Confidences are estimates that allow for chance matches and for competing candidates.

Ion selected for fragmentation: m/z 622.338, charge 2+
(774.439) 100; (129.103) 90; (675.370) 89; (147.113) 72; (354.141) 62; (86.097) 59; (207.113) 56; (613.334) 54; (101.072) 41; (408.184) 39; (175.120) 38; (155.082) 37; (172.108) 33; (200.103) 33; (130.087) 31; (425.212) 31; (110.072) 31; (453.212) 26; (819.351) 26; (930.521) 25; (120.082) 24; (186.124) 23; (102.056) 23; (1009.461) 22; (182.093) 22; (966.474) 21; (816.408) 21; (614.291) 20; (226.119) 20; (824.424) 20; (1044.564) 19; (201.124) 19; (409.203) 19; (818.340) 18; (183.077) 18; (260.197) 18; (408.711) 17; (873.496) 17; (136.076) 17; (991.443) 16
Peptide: QANGVVGSEAAIK
Certainty: near certain, 99%
Monoisotopic mass: 1242.6568 Da
Intensity explained: 62%
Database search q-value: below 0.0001
Neutral mass: 1242.661 Da
Order not shown by the fragments: Q1-A2, G7-A11
Peak annotations: 147.11: y1 | 260.20: y2 | 675.37: y7 | 774.44: y8 | 873.50: y9 | 930.52: y10 | 1044.56: y11 | 200.10: b2 | 129.10: y1-18 | 130.09: y1-17 | 182.09: b2-18 | 183.08: b2-17 | 354.14: b4-17 | 453.21: b5-17 | 966.47: b11-18 | 101.07: a1 | 172.11: a2 | 613.33: precursor-18^2+ | 86.10: imm(L/I) | 102.06: imm(E)

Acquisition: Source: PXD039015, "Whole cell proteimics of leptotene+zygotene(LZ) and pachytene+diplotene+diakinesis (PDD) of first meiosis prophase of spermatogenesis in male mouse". Biological source: Mus musculus. Digestion of the proteins employed trypsin. MS/MS on Q Exactive Plus, fragmentation by HCD.